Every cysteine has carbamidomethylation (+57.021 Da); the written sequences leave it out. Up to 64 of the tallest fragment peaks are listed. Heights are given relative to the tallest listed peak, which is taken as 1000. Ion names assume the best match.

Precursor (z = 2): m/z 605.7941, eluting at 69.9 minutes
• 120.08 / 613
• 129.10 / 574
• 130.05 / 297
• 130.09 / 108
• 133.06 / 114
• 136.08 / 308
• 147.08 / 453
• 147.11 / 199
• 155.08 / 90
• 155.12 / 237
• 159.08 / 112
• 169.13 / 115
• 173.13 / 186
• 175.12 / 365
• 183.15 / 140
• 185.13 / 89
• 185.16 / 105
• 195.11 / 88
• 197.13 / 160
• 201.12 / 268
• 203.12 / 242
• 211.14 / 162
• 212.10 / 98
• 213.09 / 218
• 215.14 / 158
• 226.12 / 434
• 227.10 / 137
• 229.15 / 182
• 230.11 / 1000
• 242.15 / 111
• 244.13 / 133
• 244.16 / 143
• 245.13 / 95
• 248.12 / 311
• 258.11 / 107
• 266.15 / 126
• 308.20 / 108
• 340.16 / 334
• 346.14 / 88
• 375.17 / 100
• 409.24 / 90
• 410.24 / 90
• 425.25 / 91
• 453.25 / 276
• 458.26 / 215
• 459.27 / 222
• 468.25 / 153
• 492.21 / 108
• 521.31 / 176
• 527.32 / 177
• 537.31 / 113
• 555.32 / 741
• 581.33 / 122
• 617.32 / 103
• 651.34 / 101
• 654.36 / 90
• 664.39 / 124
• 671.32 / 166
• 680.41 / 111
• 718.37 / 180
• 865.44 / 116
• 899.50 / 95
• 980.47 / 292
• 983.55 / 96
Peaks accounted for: 120.08 [immonium F]; 175.12 [y1]; 980.47 [y8]; 203.12 [a2]; 718.37 [y6]; 865.44 [y7]; 617.32 [y5]; 346.14 [b3]
Sequences that fit:
1. VMDFTALEER: 0.99
Mods: none; Chemical formula: C52H83N13O18S; Precursor error: +3.0 ppm; Cleavages seen: 5 of 9; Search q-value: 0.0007

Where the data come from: The biological material was derived from Sporothrix sp. Proteolytic enzyme: trypsin. The peptide ions were fragmented by HCD; the mass spectrometer was Orbitrap Exploris 480.